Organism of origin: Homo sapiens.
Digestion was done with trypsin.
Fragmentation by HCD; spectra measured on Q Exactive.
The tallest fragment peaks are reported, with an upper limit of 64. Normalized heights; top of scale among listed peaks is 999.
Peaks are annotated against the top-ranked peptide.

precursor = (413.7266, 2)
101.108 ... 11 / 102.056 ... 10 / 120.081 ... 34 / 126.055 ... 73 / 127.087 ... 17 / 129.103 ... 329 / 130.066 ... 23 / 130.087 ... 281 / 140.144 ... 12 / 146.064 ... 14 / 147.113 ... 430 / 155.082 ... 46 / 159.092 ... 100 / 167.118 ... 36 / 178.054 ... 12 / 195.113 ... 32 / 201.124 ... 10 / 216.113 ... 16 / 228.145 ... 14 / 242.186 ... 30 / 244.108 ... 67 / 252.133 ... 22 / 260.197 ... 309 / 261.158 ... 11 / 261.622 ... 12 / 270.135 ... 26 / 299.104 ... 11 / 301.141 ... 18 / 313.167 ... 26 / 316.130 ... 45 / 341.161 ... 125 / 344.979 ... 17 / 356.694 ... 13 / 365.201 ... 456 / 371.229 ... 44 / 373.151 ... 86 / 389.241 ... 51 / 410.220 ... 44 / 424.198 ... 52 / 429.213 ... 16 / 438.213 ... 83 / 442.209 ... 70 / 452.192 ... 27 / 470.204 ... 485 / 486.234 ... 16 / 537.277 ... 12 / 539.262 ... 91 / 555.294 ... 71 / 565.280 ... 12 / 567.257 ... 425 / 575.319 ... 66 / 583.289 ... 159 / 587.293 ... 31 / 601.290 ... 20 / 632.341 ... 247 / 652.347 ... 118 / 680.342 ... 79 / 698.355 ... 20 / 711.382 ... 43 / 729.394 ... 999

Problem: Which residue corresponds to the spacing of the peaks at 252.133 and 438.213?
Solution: The two peaks differ by 186.080; this matches tryptophan (W), residue mass 186.079.

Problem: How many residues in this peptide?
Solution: It contains 7 residues.

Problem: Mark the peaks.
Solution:
729.394,y6
470.204,int. PGWE
365.201,y6²⁺
147.113,y1
567.257,b5
129.103,y1-H2O
260.197,y2
130.087,y1-NH3
632.341,y5
583.289,int. PGWEI
341.161,int. PGW
652.347,a6
159.092,immonium W
539.262,a5
373.151,int. GWE
438.213,b4
680.342,b6
244.108,int. GW
575.319,y4
389.241,y3
155.082,int. PG
316.130,int. WE
371.229,y3-H2O
410.220,a4
711.382,y6-H2O
167.118,a2
195.113,b2
242.186,y2-H2O
252.133,b3
127.087,int. PG-CO
486.234,int. GWEI
429.213,int. WEI
216.113,int. GW-CO
101.108,immonium K
102.056,immonium E

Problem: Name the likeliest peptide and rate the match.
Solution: PPGWEIK
Match probability: 99%

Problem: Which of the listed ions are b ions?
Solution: b2, b3, b4, b5 and b6.

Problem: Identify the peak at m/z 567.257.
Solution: The peak at m/z 567.257 comes from b5, that is, the first 5 residues (PPGWE), charge 1+.